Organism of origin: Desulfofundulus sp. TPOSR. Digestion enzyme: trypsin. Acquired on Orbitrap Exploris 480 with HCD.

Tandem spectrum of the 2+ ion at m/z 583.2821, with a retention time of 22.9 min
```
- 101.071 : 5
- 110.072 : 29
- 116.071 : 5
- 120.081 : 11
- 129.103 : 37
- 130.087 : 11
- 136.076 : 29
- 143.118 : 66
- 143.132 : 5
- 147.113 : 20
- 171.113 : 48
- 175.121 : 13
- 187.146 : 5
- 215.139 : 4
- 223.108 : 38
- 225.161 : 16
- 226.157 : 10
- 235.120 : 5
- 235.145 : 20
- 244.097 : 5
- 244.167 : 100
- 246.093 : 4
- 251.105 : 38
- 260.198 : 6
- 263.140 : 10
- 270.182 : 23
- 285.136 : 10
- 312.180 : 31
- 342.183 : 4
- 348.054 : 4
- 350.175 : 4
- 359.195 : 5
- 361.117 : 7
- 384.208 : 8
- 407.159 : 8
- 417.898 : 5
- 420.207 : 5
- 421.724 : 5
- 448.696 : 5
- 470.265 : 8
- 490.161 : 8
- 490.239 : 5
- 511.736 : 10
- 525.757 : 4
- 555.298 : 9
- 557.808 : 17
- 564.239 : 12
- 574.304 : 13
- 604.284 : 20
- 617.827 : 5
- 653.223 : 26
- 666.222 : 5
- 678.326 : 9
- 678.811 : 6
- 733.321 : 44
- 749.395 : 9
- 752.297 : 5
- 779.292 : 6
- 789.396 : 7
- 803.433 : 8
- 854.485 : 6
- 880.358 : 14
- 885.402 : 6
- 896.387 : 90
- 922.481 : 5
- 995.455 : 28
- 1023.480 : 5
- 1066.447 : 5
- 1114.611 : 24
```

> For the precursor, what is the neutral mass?
From (m/z − 1.00728) × 2 we get 1164.550 Da.

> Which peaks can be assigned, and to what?
244.167 (y2+) | 896.387 (y7+) | 143.118 (a2+) | 171.113 (b2+) | 733.321 (y6+) | 129.103 (y1-H2O+) | 136.076 (imm. Y) | 995.455 (y8+) | 270.182 (b3+) | 147.113 (y1+) | 604.284 (y5+) | 235.145 (internal-VY-CO) | 130.087 (y1-NH3+) | 226.157 (y2-H2O+) | 263.140 (internal-VY) | 490.161 (internal-ENMD) | 407.159 (internal-YEN) | 361.117 (internal-NMD) | 359.195 (y3+) | 448.696 (y7++) | 490.239 (y4+) | 246.093 (internal-NM)

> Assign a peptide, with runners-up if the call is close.
GLVYENMDPK
Est. probability: 0.99